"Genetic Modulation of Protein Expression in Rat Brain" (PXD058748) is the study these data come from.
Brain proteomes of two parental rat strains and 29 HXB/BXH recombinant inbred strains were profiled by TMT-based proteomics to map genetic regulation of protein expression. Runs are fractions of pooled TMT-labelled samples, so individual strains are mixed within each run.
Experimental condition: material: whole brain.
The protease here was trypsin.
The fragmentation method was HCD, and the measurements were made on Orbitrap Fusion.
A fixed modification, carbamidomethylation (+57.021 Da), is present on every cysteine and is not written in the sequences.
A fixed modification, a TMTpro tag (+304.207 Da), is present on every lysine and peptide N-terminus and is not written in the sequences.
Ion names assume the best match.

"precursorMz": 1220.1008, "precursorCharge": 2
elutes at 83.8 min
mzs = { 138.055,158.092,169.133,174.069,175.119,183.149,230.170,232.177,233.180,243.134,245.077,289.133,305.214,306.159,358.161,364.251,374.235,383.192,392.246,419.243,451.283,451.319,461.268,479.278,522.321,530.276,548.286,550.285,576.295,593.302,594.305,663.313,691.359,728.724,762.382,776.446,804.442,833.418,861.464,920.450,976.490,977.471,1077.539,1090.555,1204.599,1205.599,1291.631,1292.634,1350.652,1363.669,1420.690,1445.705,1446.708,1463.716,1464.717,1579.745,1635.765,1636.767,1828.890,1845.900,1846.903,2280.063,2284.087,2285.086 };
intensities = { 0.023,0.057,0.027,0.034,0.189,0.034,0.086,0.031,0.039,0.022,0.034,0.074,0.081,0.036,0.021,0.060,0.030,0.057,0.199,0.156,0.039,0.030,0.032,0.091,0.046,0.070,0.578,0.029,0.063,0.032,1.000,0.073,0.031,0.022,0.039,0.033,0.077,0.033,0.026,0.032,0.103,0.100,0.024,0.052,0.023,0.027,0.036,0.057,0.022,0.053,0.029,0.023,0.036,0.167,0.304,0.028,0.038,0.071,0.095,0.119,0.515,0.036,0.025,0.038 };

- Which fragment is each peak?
  y1 +R = 175.12, y2 +M = 306.16, y3 +L = 419.24, y4 +E = 548.29, y5 +D = 663.31, y6 +V = 762.38, y7 +A = 833.42, y8 +S = 920.45, y9 +G = 977.47, y10 +L = 1090.56, y11 +N = 1204.60, y12 +S = 1291.63, y14 +TA = 1463.72, y16 +GD = 1635.77, y18 +PL = 1845.90, b1 +S = 392.25, b2 +S = 479.28, b3 +D = 594.31, b4 +P = 691.36, b5 +L = 804.44, b6 +G = 861.46, b7 +D = 976.49, b8 +T = 1077.54, y1-NH3 = 158.09, y2-NH3 = 289.13, y4-H2O = 530.28, y18-NH3 = 1828.89, b2-H2O = 461.27, b3-H2O = 576.30, b12-NH3 = 1445.71, a1 = 364.25, a2 = 451.28, a5 = 776.45, int(EL) = 243.13, int(DE) = 245.08, int(DEL) = 358.16, int(DPLG) = 383.19, cleaved tag = 305.21, y11 iso1 = 1205.60, y12 iso1 = 1292.63, b12-NH3 iso1 = 1446.71, y16 iso1 = 1636.77

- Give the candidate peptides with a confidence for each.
  SSDPLGDTASNLGSAVDELMR (prob. 0.99)

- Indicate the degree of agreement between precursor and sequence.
  Calc. m/z 1220.1033, error -2.0 ppm.

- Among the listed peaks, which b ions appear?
  b1, b2, b3, b4, b5, b6, b7 and b8.